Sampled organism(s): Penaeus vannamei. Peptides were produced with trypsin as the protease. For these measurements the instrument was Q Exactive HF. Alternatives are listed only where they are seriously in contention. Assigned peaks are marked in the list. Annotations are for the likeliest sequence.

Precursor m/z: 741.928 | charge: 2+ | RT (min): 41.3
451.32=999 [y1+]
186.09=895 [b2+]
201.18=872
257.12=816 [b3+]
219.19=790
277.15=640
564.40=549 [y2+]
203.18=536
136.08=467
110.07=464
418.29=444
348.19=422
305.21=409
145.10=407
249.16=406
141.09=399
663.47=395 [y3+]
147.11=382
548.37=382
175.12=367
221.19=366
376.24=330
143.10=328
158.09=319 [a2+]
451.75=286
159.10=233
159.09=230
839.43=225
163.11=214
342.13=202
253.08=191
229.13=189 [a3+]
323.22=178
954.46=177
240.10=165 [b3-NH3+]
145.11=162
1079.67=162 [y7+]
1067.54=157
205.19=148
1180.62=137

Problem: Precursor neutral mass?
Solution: From (m/z − 1.00728) × 2 we get 1481.841 Da.

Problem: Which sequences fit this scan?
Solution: NAAFTSDIVLK(itraq8)
Estimated probability: 0.99

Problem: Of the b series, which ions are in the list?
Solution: b2 and b3.